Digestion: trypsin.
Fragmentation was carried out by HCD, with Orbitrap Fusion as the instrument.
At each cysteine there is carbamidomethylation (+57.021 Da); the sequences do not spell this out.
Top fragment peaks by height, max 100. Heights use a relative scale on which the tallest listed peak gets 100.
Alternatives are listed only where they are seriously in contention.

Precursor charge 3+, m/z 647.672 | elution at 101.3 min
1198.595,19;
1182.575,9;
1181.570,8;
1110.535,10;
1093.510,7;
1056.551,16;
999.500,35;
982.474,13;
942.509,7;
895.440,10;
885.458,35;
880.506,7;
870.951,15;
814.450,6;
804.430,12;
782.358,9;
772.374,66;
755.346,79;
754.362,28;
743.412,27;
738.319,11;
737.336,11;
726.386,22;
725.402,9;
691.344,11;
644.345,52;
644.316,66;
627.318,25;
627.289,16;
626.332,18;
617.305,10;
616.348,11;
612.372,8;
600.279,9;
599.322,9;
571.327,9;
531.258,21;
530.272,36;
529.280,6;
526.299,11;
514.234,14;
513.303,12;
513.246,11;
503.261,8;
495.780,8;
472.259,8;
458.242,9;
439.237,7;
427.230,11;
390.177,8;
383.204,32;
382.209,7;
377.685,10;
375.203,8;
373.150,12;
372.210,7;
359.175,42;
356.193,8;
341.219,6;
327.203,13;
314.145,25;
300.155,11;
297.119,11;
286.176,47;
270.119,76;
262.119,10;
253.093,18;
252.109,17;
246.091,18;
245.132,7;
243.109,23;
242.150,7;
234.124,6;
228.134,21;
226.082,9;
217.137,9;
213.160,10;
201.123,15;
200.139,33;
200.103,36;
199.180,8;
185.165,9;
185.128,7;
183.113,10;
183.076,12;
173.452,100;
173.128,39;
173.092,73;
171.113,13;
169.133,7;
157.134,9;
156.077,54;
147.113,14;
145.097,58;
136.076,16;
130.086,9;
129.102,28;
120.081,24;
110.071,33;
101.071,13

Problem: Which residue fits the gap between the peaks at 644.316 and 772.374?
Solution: The match is glutamine (Q): gap 128.058, residue mass 128.059.

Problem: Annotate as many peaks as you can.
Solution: 156.077 [y1 +H], 270.119 [y2 +N], 383.204 [y3 +L], 530.272 [y4 +F], 644.316 [y5 +N], 772.374 [y6 +Q], 885.458 [y7 +I], 999.500 [y8 +N], 1198.595 [y10 +AQ], 173.092 [b2 +TA], 286.176 [b3 +L], 531.258 [b5 +MN], 644.345 [b6 +L], 743.412 [b7 +V], 814.450 [b8 +A], 942.509 [b9 +Q], 1056.551 [b10 +N], 252.109 [y2-H2O], 253.093 [y2-NH3], 627.289 [y5-NH3], 314.145 [y5-NH3++], 755.346 [y6-NH3], 982.474 [y8-NH3], 1110.535 [y9-NH3], 1181.570 [y10-NH3], 513.246 [b5-H2O], 514.234 [b5-NH3], 626.332 [b6-H2O], 627.318 [b6-NH3], 725.402 [b7-H2O], 726.386 [b7-NH3], 145.097 [a2], 503.261 [a5], 616.348 [a6], 157.134 [internal AL-CO], 171.113 [internal VA], 185.128 [internal AL], 185.165 [internal LV-CO], 200.103 [internal AQ], 200.139 [internal NL-CO], 213.160 [internal LV], 217.137 [internal LM-CO], 228.134 [internal NL], 234.124 [internal NF-CO], 242.150 [internal IQ], 243.109 [internal QN], 245.132 [internal LM], 246.091 [internal MN], 262.119 [internal NF], 327.203 [internal NLV], 356.193 [internal QNI], 359.175 [internal LMN], 375.203 [internal NFL], 390.177 [internal QNF], 427.230 [internal AQNI], 458.242 [internal MNLV], 472.259 [internal LMNL], 101.071 [imm. Q], 110.071 [imm. H], 120.081 [imm. F], 1182.575 [y10-NH3 iso1]

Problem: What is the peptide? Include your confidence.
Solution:
1. TALMNLVAQNIQNFLNH | firm

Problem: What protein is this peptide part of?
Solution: D-2-hydroxyacid dehydrogenase (SMUL_0059, A0AA86AIJ4, Sulfurospirillum multivorans), residues 294 to 310.

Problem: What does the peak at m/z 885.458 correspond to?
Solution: m/z 885.458 is due to y7, that is, the last 7 residues (IQNFLNH), charge 1+.